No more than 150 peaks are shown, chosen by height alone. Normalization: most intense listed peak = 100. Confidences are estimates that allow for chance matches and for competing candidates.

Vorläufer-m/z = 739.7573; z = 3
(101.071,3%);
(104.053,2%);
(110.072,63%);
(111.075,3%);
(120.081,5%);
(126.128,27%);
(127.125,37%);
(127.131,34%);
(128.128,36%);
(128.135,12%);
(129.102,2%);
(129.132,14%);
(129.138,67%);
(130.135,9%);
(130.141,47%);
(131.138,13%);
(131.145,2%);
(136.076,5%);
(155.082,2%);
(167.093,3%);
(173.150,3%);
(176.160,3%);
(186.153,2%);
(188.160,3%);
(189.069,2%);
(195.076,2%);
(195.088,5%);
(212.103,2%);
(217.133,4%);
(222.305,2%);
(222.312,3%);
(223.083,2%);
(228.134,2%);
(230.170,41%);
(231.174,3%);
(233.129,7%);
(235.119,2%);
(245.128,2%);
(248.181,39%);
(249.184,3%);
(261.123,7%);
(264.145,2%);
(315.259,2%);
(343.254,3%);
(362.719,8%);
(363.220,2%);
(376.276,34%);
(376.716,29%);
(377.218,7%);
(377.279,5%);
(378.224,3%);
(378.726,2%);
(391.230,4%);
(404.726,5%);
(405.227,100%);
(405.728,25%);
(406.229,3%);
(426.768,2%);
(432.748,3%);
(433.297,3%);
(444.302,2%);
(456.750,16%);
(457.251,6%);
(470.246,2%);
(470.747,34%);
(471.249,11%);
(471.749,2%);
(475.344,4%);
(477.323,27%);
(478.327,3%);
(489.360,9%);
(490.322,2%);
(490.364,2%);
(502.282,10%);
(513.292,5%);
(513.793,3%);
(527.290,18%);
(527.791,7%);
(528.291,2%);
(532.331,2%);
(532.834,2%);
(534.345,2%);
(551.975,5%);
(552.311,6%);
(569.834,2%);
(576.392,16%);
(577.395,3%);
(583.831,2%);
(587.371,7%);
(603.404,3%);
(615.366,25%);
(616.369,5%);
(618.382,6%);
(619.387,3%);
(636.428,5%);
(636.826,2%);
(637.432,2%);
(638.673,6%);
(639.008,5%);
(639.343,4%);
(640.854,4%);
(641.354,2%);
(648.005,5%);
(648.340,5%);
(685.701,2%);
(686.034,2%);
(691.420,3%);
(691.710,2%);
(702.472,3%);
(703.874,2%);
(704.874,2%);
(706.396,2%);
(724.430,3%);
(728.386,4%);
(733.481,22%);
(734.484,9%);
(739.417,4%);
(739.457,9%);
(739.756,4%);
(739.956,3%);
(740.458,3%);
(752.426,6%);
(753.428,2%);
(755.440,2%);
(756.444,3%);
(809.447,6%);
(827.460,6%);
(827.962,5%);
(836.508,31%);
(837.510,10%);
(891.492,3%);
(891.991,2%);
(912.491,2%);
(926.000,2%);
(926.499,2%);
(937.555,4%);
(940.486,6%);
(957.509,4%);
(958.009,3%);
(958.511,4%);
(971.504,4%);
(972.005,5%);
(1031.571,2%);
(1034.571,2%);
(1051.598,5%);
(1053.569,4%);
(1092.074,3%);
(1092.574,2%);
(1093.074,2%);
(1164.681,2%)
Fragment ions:
376.276,y1
477.323,y2
576.392,y3
836.508,y5
937.555,y6
1051.598,y7
1164.681,y8
502.282,b3
615.366,b4
752.426,b5
376.716,b5 2+
809.447,b6
405.227,b6 2+
940.486,b7
470.747,b7 2+
1053.569,b8
527.290,b8 2+
583.831,b9 2+
640.854,b10 2+
1034.571,y7-NH3
912.491,b15-H2O 2+
587.371,a4
724.430,a5
739.756,parent 3+
167.093,int HG-CO
189.069,int GM
195.088,int HG
228.134,int IN
233.129,int PY-CO
261.123,int PY
101.071,imm(Q)
104.053,imm(M)
110.072,imm(H)
136.076,imm(Y)
230.170,whole tag
126.128,tag reporter
127.125,tag reporter
127.131,tag reporter
128.128,tag reporter
128.135,tag reporter
129.132,tag reporter
129.138,tag reporter
130.135,tag reporter
130.141,tag reporter
131.138,tag reporter
131.145,tag reporter
111.075,imm(H) isotope
231.174,whole tag isotope
377.218,b5 2+ isotope
377.279,y1 isotope
405.728,b6 2+ isotope
406.229,b6 2+ 2nd isotope
471.249,b7 2+ isotope
471.749,b7 2+ 2nd isotope
478.327,y2 isotope
527.791,b8 2+ isotope
528.291,b8 2+ 2nd isotope
577.395,y3 isotope
616.369,b4 isotope
641.354,b10 2+ isotope
753.428,b5 isotope
837.510,y5 isotope
Possible peptides: {"(tmt)-QGSLHGMLINTPYVTK(tmt)": "99%"}
PTMs: a TMT 6/10/11-plex tag on the N-terminus and a TMT 6/10/11-plex tag on K16 | Monoisotopic mass: 2216.2393 Da | Intensity explained: 72% | Protein: Acetyl-CoA carboxylase 2 (Acacb, E9Q4Z2) | Species: Mus musculus | Measured neutral mass: 2216.250 Da

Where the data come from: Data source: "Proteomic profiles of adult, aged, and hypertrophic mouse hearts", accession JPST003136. Taxonomy: Mus musculus. Left ventricles homogenized and sonicated, trypsin digested, TMT 10-plex labelled, high-pH reversed-phase fractionated; nanoLC on Easy-nLC, 120 min gradient, Q-Exactive HF DDA top 15. Sample details: strain: C57BL/6J; material: heart left ventricle. Proteolytic enzyme: trypsin. Fragmentation method: HCD.